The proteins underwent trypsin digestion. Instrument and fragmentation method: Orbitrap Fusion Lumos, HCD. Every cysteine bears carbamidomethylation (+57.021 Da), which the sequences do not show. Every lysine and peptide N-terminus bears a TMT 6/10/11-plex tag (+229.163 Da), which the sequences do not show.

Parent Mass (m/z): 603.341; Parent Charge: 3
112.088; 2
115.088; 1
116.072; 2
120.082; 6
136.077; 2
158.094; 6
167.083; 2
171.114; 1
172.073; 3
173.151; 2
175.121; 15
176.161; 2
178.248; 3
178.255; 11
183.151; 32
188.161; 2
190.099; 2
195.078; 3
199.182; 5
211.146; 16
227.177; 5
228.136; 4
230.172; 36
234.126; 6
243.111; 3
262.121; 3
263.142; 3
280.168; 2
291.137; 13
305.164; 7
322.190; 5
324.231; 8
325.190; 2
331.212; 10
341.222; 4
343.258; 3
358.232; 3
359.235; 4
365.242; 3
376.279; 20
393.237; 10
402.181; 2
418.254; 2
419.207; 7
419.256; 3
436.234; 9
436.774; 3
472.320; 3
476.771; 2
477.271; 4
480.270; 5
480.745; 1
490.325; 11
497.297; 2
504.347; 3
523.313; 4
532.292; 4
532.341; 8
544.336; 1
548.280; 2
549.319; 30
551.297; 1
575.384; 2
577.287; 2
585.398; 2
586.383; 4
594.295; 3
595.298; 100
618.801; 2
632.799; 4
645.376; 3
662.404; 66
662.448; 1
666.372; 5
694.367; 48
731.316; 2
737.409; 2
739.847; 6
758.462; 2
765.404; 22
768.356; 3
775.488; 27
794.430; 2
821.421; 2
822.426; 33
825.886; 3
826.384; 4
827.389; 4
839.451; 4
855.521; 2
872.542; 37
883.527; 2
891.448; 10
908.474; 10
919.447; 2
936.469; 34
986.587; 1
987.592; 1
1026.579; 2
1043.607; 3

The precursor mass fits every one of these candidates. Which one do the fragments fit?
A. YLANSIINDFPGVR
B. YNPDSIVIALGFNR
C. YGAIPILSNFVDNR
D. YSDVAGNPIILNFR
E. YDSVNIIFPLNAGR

Select D (YSDVAGNPIILNFR). Matched b and y ion counts: 3 for A, 3 for B, 2 for C, 17 for D and 4 for E.

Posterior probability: 0.99
Peak annotations: y(1) (175.121); y(2) (322.190); y(3) (436.234); y(4) (549.319); y(5) (662.404); y(6) (775.488); y(7) (872.542); y(7)++ (436.774); y(8) (986.587); y(9) (1043.607); b(1) (393.237); b(2) (480.270); b(3) (595.298); b(4) (694.367); b(5) (765.404); b(6) (822.426); b(7) (936.469); y(1)-NH3 (158.094); y(2)-NH3 (305.164); y(3)-NH3 (419.207); y(4)-NH3 (532.292); y(5)-NH3 (645.376); y(6)-NH3 (758.462); y(7)-NH3 (855.521); y(9)-NH3 (1026.579); b(3)-H2O (577.287); b(7)-NH3 (919.447); a(1) (365.242); a(4) (666.372); a(5) (737.409); a(6) (794.430); a(7) (908.474); int VA (171.114); int GN (172.073); int PI-CO (183.151); int II-CO (199.182); int PI (211.146); int II (227.177); int LN (228.136); int NF-CO (234.126); int AGN (243.111); int NF (262.121); int PII (324.231); int NPI (325.190); int ILN (341.222); Imm-R-NH3 (112.088); Imm-F (120.082); Imm-Y (136.077); tag ion (230.172); y(8) isotope (987.592)